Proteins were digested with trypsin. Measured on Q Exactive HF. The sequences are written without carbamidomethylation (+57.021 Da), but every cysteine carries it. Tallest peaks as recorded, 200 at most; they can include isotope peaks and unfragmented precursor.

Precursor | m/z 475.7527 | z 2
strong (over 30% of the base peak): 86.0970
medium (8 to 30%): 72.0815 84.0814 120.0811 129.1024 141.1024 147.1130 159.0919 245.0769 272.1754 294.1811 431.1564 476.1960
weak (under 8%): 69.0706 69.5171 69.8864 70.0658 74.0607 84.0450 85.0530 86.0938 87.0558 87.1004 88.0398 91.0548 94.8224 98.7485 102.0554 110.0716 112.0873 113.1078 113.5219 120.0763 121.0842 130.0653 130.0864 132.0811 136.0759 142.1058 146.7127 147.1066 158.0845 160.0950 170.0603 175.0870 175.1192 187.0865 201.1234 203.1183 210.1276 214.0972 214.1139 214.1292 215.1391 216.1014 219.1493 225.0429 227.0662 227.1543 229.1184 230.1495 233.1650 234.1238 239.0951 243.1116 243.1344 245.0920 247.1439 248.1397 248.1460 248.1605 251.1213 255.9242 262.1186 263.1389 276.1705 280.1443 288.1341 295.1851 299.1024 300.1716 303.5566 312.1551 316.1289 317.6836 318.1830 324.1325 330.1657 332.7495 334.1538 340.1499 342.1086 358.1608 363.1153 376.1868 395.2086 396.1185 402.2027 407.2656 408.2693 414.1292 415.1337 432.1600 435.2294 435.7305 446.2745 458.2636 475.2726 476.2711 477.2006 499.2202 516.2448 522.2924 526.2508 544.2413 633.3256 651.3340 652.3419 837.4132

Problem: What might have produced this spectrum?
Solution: IWEDLFK - very strong

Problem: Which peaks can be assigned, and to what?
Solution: [(84.0450, "Imm-E-H2O"), (84.0814, "Imm-K-NH3"), (86.0970, "Imm-L/I"), (87.1004, "Imm-L/I 13C"), (88.0398, "Imm-D"), (102.0554, "Imm-E"), (120.0811, "Imm-F"), (121.0842, "Imm-F 13C"), (129.1024, "y1-H2O"), (130.0864, "y1-NH3"), (147.1130, "y1"), (159.0919, "Imm-W"), (160.0950, "Imm-W 13C"), (201.1234, "int(DL-CO)"), (227.0662, "int(ED-H2O)"), (229.1184, "int(DL)"), (245.0769, "int(ED)"), (272.1754, "a2"), (276.1705, "y2-H2O"), (288.1341, "int(WE-CO)"), (294.1811, "y2"), (295.1851, "y2 13C"), (300.1716, "b2"), (316.1289, "int(WE)"), (340.1499, "int(EDL-H2O)"), (358.1608, "int(EDL)"), (376.1868, "int(DLF)"), (407.2656, "y3"), (408.2693, "y3 13C"), (431.1564, "int(WED)"), (432.1600, "int(WED) 13C"), (516.2448, "a4"), (522.2924, "y4"), (544.2413, "b4"), (633.3256, "y5-H2O"), (651.3340, "y5"), (652.3419, "y5 13C"), (837.4132, "y6")]